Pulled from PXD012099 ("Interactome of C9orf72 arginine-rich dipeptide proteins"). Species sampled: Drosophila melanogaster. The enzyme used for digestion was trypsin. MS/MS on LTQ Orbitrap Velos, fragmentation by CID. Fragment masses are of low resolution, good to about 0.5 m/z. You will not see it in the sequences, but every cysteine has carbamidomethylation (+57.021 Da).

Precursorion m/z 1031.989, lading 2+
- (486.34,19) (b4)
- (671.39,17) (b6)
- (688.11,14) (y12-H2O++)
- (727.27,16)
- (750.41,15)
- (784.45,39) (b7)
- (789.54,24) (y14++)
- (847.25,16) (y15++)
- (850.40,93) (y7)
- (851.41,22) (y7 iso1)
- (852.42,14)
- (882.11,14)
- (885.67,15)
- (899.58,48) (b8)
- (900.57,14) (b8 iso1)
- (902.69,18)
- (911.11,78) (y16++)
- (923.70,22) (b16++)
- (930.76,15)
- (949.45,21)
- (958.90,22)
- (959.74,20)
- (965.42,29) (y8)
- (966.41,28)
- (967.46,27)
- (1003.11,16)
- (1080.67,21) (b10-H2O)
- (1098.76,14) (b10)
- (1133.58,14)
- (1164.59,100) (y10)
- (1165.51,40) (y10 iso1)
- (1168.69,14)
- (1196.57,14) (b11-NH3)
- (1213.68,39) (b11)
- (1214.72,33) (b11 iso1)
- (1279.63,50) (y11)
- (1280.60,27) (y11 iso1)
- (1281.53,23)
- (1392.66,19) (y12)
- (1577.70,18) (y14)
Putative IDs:
* LEKDNAIDKADTCENQAK, probability 0.99
Molecular formula: C83H139N25O34S
Protein's organism: Drosophila melanogaster
Measured neutral mass: 2061.963 Da